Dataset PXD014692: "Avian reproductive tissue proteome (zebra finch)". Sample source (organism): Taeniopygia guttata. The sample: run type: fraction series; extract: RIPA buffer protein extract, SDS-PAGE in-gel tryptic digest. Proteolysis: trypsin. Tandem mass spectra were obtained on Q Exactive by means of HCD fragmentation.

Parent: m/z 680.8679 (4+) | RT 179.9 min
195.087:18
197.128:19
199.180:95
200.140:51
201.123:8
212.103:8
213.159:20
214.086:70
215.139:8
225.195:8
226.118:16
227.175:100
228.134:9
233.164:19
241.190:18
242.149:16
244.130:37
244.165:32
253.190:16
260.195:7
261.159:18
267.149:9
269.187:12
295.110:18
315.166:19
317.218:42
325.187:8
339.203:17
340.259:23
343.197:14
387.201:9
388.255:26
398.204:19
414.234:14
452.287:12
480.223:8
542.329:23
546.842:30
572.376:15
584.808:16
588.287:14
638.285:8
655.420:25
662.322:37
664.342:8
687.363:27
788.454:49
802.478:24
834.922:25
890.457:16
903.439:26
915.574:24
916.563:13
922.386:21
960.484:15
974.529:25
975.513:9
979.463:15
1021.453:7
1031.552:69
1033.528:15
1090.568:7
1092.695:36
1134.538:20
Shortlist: {"KATAAVIFLHGLGDTGHGWSEALAGIK": "99%"}
Elemental formula: C124H194N34O35
Calculated mass: 2719.4446 Da
Bond coverage: 14 of 26
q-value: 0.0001
From protein: Acyl-protein thioesterase 1 (LYPLA1, A0A674HNX0)
Location: 19-45
Species: Taeniopygia guttata
Residues the ladder does not order: K1-A2, T3-V6, G11-G16, S20-E21, A22-L23, I26-K27
Ion assignments:
1031.55 → y10
200.14 → b2
788.45 → y8
317.22 → y3
244.13 → internal ATA
388.26 → y4
834.92 → y17 2+
655.42 → b7
974.53 → y9
915.57 → b9
802.48 → b8
542.33 → b6
315.17 → internal ATAA
584.81 → y11 2+
242.15 → internal AAV
226.12 → internal ATA-H2O
1033.53 → y20 2+
572.38 → y6
343.20 → internal TAAV
228.13 → internal GLG
260.20 → y2